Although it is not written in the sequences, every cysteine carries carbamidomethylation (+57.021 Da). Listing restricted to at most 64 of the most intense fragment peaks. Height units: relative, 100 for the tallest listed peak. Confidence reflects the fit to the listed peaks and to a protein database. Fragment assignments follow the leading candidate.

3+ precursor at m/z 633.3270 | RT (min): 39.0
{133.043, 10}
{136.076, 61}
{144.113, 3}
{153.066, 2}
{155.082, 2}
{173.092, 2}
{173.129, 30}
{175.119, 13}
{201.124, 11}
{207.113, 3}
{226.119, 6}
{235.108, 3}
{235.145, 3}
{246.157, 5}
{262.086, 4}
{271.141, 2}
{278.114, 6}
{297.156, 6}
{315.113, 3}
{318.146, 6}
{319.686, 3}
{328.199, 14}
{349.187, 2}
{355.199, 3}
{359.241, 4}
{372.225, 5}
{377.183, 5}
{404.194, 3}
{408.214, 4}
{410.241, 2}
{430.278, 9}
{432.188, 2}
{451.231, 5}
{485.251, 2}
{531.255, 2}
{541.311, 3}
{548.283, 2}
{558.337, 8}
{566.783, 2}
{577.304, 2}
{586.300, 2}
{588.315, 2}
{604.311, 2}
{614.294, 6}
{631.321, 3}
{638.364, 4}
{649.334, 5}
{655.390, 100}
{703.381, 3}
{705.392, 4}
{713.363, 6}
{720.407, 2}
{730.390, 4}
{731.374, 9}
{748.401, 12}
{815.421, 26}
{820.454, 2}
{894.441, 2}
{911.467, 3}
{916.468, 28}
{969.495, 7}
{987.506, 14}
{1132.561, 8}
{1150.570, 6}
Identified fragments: y1 = 175.12 | y2 = 246.16 | y3 = 359.24 | y4 = 430.28 | y5 = 558.34 | y6 = 655.39 | y6^2+ = 328.20 | y7 = 815.42 | y7^2+ = 408.21 | y8 = 916.47 | y9 = 987.51 | y10 = 1150.57 | y16^3+ = 604.31 | b2 = 201.12 | b3 = 372.23 | b6 = 649.33 | b7 = 748.40 | b8 = 911.47 | y5-NH3 = 541.31 | y6-NH3 = 638.36 | y6-NH3^2+ = 319.69 | y9-H2O = 969.50 | y9-H2O^2+ = 485.25 | y10-H2O = 1132.56 | y10-H2O^2+ = 566.78 | b3-NH3 = 355.20 | b6-H2O = 631.32 | b7-H2O = 730.39 | b7-NH3 = 731.37 | b8-NH3 = 894.44 | a2 = 173.13 | a7 = 720.41 | int(AT-H2O) = 155.08 | int(AT) = 173.09 | int(YA-CO) = 207.11 | int(PQ) = 226.12 | int(YA) = 235.11 | int(TC) = 262.09 | int(GGY) = 278.11 | int(PQA) = 297.16 | int(GGYV) = 377.18 | int(PQAL) = 410.24 | immonium C(cam) = 133.04 | immonium Y = 136.08
Sequence: SLK(carb)GGYVYATCPQALAR
Confidence in the match: good
Modifications: carbamylation on K3; Calculated mass: 1896.9516 Da; Precursor mass error: +4.0 ppm; Intensity explained: 88%; Bonds covered: 14 of 16; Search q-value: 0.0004; Source protein: CRISPR type III-B/RAMP module RAMP protein Cmr4 (NITINOP_1041, A0A0S4KRR3); Protein positions: 97-113; Stretches of unproven order: G4-Y6

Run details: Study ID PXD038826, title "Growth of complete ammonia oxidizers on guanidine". Sample: Candidatus Nitrospira inopinata. The proteins had been digested by trypsin. The fragmentation method was HCD, and the measurements were made on Q Exactive HF.